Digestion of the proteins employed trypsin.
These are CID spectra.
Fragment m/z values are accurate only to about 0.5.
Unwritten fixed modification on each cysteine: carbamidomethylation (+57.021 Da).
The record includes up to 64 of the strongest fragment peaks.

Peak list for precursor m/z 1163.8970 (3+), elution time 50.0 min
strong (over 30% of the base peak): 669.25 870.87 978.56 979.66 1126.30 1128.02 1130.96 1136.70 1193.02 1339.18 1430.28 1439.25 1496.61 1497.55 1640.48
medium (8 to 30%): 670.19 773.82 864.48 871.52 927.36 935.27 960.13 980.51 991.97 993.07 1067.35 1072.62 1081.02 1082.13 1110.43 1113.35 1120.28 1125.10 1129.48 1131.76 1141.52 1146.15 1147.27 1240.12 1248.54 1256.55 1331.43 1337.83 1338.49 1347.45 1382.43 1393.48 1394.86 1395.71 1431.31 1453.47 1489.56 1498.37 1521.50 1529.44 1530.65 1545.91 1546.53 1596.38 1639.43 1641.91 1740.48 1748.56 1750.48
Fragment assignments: 669.25: y6+, 1141.52: y11+, 1430.28: y14+ +AMS, 1740.48: y17+ +PVN, 870.87: y17++, 991.97: y19++ +NQ, 1193.02: y23++, 1256.55: y24++ +Q, 1337.83: y25++ +Y, 1394.86: y26++ +N, 1496.61: y28++ +DS, 1545.91: y29++ +V, 1596.38: y30++ +T, 1639.43: y31++ +S, 1748.56: b16+, 1130.96: b21++, 960.13: b9-NH3+, 670.19: y6+ isotope, 1431.31: y14+ isotope
Ranking: {"IPSTVDSNYQQSSVNQPVNAMSSQAAN[+0.9840]ARPTPK at M+1": "45%", "IPSTVDSN[+0.9840]YQQSSVNQPVNAMSSQAAN[+0.9840]ARPTPK": "15%", "IPSTVDSNYQQSSVNQPVNAMSSQ[+0.9840]AANARPTPK at M+1": "5%", "IPSTVDSN[+0.9840]YQQSSVNQPVNAMSSQ[+0.9840]AANARPTPK": "5%", "other": "30%"}
Observed mass: 3488.669 Da (M+1 peak)